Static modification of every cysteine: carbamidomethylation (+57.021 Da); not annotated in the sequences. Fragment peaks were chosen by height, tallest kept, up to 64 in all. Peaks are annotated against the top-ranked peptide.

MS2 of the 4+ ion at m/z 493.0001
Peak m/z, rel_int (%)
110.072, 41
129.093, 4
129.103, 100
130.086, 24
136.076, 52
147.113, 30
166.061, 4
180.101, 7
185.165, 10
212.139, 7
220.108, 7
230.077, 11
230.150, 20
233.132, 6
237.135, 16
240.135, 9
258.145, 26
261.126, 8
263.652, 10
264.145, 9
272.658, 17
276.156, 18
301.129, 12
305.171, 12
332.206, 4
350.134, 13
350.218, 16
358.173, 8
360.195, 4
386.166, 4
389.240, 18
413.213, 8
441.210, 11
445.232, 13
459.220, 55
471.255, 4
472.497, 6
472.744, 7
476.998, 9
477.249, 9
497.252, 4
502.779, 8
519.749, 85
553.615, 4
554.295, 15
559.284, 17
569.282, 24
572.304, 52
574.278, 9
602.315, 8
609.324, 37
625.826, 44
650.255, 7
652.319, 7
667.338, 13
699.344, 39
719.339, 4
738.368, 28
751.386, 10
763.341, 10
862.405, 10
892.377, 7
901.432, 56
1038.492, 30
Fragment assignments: 147.113 y1, 276.156 y2, 389.240 y3, 609.324 y5, 738.368 y6, 901.432 y7, 1038.492 y8, 519.749 y8^2, 569.282 y9^2, 625.826 y10^2, 699.344 y11^2, 230.150 b2, 459.220 b5, 572.304 b6, 719.339 b7, 129.103 y1-18, 130.086 y1-17, 258.145 y2-18, 212.139 b2-18, 441.210 b5-18, 554.295 b6-18, 476.998 prec-64^4, 230.077 internal GGD, 233.132 internal LM(+15.99)-28, 237.135 internal VH, 261.126 internal LM(+15.99), 301.129 internal HY, 350.134 internal YEG, 350.218 internal LVH, 358.173 internal KGGD, 360.195 internal M(+15.99)LV, 497.252 internal M(+15.99)LVH, 110.072 Imm-H, 136.076 Imm-Y, 477.249 prec-64^4+i
First choice: TKGGDLM(+15.99)LVHYEGYLEK - 0.99
Formula: C88H137N21O28S | Precursor error: +2.6 ppm | Share of listed intensity explained: 79% | Source protein: Peptidyl-prolyl cis-trans isomerase FKBP14 (FKBP14, Q9NWM8) | Protein positions: 42-58 | Protein's organism: Homo sapiens

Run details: The sample material stems from Homo sapiens. The proteins underwent trypsin digestion. Peptide fragmentation: HCD.